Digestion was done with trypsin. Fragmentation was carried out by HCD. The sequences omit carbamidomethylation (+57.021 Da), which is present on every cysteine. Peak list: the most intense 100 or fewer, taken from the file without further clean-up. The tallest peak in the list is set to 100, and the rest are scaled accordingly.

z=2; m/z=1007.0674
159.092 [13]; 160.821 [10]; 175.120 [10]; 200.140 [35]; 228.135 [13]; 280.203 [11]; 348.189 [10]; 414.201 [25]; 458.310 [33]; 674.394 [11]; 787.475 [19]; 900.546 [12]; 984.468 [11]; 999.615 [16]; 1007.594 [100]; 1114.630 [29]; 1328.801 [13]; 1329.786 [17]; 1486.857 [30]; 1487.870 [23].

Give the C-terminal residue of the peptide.
R, that is, arginine.

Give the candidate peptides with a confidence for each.
NIEGLGTTIDVILTN(deam)GILR
Probability correct: 98%

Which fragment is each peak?
ion	m/z
y1	175.12
a2	200.14
b2	228.14
b4	414.20
y4	458.31
y6	674.39
y7	787.48
y8	900.55
y9	999.62
y10	1114.63
y12	1328.80
y14	1486.86
y14 isotope	1487.87

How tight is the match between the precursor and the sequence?
The calculated value is m/z 1007.0650, and the resulting error is +2.4 ppm.

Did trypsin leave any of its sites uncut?
There are none.